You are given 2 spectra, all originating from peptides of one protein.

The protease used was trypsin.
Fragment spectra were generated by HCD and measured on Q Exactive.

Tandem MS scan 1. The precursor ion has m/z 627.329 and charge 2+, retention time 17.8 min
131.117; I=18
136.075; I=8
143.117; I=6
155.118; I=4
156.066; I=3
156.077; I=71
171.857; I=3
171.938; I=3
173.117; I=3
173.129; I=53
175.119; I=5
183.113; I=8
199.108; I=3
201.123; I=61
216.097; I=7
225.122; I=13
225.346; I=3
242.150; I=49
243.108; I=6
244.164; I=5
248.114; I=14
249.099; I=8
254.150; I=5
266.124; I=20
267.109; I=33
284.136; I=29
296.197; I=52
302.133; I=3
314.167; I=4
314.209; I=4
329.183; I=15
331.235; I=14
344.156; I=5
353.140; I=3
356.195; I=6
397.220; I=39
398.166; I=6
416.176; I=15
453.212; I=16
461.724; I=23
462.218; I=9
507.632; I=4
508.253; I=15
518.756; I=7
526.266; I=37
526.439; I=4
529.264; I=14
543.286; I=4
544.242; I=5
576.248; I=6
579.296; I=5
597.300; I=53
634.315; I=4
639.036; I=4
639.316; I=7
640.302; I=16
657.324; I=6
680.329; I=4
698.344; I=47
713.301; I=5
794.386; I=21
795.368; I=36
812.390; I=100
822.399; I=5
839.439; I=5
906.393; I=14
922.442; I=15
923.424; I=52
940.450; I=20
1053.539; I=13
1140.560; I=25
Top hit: LSLQNTAEIQH
Match confidence: 0.99
Could also be: nothing close
Fragment annotation:
156.077,y(1)
173.129,a(2)
183.113,b(2)-H2O
201.123,b(2)
216.097,int. NT
242.150,int. LQ
243.108,int. QN
266.124,y(2)-H2O
267.109,y(2)-NH3
284.136,y(2)
296.197,b(3)-H2O
302.133,int. TAE
314.209,b(3)
329.183,int. SLQ
344.156,int. QNT
356.195,int. LQN
397.220,y(3)
416.176,int. NTAE
461.724,y(8)-H2O²⁺
462.218,y(8)-NH3²⁺
508.253,y(4)-H2O
518.756,y(9)-NH3²⁺
526.266,y(4)
597.300,y(5)
698.344,y(6)
794.386,y(7)-H2O
795.368,y(7)-NH3
812.390,y(7)
922.442,y(8)-H2O
923.424,y(8)-NH3
940.450,y(8)
1053.539,y(9)
1140.560,y(10)

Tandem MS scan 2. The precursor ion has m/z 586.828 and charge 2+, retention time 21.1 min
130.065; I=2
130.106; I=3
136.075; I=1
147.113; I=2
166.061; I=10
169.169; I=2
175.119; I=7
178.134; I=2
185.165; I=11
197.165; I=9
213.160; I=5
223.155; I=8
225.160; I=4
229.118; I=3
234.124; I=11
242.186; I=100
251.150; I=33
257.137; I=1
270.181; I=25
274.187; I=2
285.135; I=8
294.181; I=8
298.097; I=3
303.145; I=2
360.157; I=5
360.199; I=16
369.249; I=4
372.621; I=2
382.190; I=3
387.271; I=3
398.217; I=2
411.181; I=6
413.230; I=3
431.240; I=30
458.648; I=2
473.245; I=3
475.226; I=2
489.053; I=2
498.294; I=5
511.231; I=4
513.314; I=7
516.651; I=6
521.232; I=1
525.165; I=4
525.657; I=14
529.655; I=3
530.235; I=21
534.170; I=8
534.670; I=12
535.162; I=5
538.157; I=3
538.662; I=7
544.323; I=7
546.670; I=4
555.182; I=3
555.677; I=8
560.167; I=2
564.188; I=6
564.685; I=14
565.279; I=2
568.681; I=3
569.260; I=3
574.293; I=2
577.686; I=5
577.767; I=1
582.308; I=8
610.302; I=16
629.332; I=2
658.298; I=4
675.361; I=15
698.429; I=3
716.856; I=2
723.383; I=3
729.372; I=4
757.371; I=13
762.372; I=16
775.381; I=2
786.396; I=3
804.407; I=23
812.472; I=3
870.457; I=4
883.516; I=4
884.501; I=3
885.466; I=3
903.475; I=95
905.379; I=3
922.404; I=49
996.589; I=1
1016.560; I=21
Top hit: (cam)-VIVEMIHFK
Match confidence: 0.85
Could also be: another sequence or form (0.15)
Fragment annotation:
147.113,y(1)
185.165,int. IV-CO
213.160,int. IV
223.155,int. IH-CO
229.118,int. VE
242.186,a(2)
251.150,int. IH
270.181,b(2)
285.135,int. HF
294.181,y(2)
360.157,int. VEM
369.249,b(3)
382.190,int. MIH
398.217,int. IHF
413.230,y(3)-H2O
431.240,y(3)
473.245,int. IVEM
498.294,b(4)
511.231,int. EMIH
544.323,y(4)
629.332,b(5)
675.361,y(5)
786.396,y(6)-H2O
804.407,y(6)
885.466,y(7)-H2O
903.475,y(7)
1016.560,y(8)

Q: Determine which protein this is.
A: Stanniocalcin-2 (Stc2, O88452).

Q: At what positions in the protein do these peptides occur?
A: LSLQNTAEIQH (45-55), VIVEMIHFK (155-163).

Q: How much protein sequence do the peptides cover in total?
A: 7% of the sequence (20 out of 296 residues).